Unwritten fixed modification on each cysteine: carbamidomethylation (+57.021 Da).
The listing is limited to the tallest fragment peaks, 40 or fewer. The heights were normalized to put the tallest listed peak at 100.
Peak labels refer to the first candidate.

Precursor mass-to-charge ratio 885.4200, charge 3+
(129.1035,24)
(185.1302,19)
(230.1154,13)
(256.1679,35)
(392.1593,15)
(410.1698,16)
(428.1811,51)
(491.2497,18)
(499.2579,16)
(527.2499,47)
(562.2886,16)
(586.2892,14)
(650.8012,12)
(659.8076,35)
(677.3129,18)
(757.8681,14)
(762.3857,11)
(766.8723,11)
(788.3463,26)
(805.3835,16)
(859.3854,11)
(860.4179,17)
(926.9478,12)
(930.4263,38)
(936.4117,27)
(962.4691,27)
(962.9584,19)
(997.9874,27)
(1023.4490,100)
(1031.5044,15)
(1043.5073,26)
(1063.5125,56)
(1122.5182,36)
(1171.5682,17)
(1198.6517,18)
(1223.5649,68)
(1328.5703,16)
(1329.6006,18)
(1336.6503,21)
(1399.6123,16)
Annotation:
* 1023.45 = y9
* 1223.56 = y11
* 930.43 = b9
* 1122.52 = y10
* 659.81 = b12^2
* 256.17 = int(AAL)
* 936.41 = y8
* 1043.51 = b10
* 788.35 = b7
* 129.10 = y1-H2O
* 1336.65 = y12
* 185.13 = int(AL)
* 491.25 = y4
* 677.31 = y6
* 1171.57 = b11
* 562.29 = y5
* 586.29 = b11^2
* 757.87 = b14-H2O^2
* 650.80 = b12-H2O^2
* 859.39 = b8
* 766.87 = b14^2
Leading candidate: TKQDEADAALQM[Oxidation]ITVSMQDASEQK (99%)
Elemental formula: C107H180N30O44S2
Precursor error: +6.4 ppm
Intensity explained: 58%
Backbone bonds with an ion: 13 of 23
Species: Homo sapiens
Residues whose order the peaks leave open: T1-D7, M17-Q18, S21-K24

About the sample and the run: Organism(s): Homo sapiens. The proteins had been digested by trypsin. Precursor fragmentation: HCD.